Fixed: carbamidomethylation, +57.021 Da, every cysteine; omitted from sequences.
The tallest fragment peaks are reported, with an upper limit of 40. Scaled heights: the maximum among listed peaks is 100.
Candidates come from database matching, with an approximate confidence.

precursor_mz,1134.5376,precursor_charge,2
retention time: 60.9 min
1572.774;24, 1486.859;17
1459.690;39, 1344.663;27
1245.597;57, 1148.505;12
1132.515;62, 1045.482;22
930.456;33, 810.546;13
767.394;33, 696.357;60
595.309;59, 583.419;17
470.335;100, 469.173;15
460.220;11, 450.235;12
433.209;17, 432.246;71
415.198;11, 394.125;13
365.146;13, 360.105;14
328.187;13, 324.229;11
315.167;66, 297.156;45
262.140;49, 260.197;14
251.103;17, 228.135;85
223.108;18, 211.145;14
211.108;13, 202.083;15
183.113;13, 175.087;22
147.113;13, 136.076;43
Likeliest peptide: LNSYW[+31.9898]LDVLSDYATYGIDK
Confidence in the match: 90%
Mods: dioxidation on W5; Molecular formula: C104H150N22O35; Monoisotopic mass: 2267.0634 Da; Error: -1.2 ppm; Intensity explained: 75%; Measured neutral mass: 2267.061 Da
Ion assignments: 147.113 [y1], 262.140 [y2], 432.246 [y4], 595.309 [y5], 696.357 [y6], 767.394 [y7], 930.456 [y8], 1045.482 [y9], 1132.515 [y10], 1245.597 [y11], 1344.663 [y12], 1459.690 [y13], 1572.774 [y14], 228.135 [b2], 315.167 [b3], 211.108 [b2-NH3], 297.156 [b3-H2O], 460.220 [b4-H2O], 202.083 [internal-NS], 223.108 [internal-SY-CO], 251.103 [internal-SY], 328.187 [internal-LDV], 365.146 [internal-NSY], 469.173 [internal-SYW[+31.9898]], 136.076 [Imm-Y]

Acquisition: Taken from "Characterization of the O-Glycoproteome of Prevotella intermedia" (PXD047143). Source organism: Prevotella intermedia ATCC 25611 = DSM 20706. Sample conditions: strain: ATCC 25611. The digest was prepared with trypsin. Instrument for these spectra: Orbitrap Fusion Lumos.